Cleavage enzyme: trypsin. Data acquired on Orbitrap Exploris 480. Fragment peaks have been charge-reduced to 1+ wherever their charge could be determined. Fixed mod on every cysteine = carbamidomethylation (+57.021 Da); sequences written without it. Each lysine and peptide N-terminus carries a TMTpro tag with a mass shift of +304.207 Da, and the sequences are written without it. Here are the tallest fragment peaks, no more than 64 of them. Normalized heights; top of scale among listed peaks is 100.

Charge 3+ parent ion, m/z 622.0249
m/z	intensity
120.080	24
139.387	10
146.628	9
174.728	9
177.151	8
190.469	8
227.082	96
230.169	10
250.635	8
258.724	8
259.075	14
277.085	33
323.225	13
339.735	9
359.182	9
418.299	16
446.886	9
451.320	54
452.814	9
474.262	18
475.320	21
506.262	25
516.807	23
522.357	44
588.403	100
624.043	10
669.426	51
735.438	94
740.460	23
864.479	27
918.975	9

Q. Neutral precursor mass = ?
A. 1863.053 Da, the result of (m/z minus 1.00728) times 3.

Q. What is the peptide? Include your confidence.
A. LGLM(ox)EM(ox)IAFAK, high, 99%

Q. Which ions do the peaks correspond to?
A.
451.320  y1
522.357  y2
669.426  y3
740.460  y4
418.299  b1
475.320  b2
588.403  b3
735.438  b4
864.479  b5
259.075  internal-M(ox)E-H2O
277.085  internal-M(ox)E
120.080  Imm-F

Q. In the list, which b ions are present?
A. b1, b2, b3, b4 and b5.

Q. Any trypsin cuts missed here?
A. None present.

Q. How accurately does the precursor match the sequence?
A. The mass error is +1.8 ppm, as the calculated m/z is 622.0238.